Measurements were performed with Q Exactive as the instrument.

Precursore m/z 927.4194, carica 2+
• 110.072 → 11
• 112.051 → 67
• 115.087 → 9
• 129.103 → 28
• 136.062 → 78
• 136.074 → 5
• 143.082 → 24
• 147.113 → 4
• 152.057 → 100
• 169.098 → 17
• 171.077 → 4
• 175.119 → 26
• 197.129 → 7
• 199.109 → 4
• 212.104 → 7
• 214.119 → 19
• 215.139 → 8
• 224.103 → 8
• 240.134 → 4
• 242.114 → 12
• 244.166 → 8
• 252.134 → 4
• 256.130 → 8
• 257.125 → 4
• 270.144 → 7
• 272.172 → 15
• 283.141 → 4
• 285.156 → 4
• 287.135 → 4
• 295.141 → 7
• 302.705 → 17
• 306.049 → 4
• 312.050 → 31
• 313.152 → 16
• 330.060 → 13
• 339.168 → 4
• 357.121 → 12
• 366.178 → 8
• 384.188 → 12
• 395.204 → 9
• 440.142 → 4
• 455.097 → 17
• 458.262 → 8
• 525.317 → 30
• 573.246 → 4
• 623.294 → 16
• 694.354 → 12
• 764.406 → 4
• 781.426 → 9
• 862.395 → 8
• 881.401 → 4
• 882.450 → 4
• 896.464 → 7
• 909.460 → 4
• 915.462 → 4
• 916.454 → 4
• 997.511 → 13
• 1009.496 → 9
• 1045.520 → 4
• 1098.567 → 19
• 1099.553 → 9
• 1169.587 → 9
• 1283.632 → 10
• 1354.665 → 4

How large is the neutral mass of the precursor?
From (m/z − 1.00728) × 2 we get 1852.824 Da.

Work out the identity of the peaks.
115.087 a2, 143.082 b2, 214.119 b3, 257.125 internal ANA, 283.141 b4-H2O, 287.135 internal TAN, 384.188 b5-H2O, 525.317 y5-H3PO4, 623.294 y5, 781.426 y7-H3PO4, 862.395 y7-NH3, 896.464 y8-H3PO4, 997.511 y9-H3PO4, 1098.567 y10-H3PO4, 1099.553 y10-H3PO4 isotope, 1169.587 y11-H3PO4, 1283.632 y12-H3PO4, 1354.665 y13-H3PO4

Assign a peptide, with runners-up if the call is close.
AAASTANATTDQQPRLS(+79.97)A - secure, 99%